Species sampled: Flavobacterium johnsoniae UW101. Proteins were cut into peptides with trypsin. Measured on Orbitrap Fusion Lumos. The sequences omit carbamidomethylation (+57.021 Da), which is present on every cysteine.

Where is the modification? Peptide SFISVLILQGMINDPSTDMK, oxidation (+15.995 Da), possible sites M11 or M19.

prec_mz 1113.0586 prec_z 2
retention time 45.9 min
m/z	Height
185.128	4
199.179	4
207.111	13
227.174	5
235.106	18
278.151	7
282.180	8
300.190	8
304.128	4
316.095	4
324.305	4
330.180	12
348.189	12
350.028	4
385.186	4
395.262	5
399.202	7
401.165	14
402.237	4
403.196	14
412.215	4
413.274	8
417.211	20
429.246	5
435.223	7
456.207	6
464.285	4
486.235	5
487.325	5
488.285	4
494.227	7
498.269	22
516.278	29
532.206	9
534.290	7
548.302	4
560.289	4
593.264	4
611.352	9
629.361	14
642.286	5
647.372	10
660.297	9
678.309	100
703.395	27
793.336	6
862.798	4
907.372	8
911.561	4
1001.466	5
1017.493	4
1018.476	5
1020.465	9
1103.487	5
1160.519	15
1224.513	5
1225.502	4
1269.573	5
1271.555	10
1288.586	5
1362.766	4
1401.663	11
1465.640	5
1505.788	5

Supporting ion data: y6 at 678.309, y8 at 907.372 and y9 at 1020.465. Fit: M11, not M19. Answer: M11 (SFISVLILQGM[Oxidation]INDPSTDMK).

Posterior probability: 99%
Peak assignments:
ion	m/z
y2	278.15
y4	494.23
y6	678.31
y7	793.34
y8	907.37
y9	1020.47
y11	1224.51
y13	1465.64
b2	235.11
b3	348.19
b4	435.22
b5	534.29
b6	647.37
y6-H2O	660.30
y11-CH4SO	1160.52
y13-CH4SO	1401.66
b3-H2O	330.18
b4-H2O	417.21
b5-H2O	516.28
b6-H2O	629.36
a2	207.11
internal LI-CO	199.18
internal LI	227.17
internal ISV-H2O	282.18
internal ISV	300.19
internal DPST	401.17
internal ISVL	413.27
internal PSTDM	532.21